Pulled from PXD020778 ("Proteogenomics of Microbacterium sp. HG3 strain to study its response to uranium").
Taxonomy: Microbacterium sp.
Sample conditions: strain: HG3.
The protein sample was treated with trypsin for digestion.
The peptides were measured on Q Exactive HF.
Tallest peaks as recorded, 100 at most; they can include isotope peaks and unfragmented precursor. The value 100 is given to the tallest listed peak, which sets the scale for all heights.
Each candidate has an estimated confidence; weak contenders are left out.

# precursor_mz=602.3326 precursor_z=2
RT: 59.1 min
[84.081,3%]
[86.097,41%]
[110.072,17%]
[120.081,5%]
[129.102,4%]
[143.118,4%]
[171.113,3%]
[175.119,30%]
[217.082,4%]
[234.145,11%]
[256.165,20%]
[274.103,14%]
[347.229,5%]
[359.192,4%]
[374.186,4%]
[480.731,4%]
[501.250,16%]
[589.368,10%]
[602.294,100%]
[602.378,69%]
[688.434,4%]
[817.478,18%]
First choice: TDGIEVTTLVR (confidence 99%)
PTMs: none
Chemical formula: C51H90N14O19
Error: -0.0 ppm
Cleavages seen: 6 of 10
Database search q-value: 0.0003
Order taken from the database: T1-D2, T7-V10
Peak labels: imm. L/I = 86.097; GI-CO internal = 143.118; GI internal = 171.113; y1 = 175.119; b2 = 217.082; b3 = 274.103; y5 = 589.368; y6 = 688.434; y7 = 817.478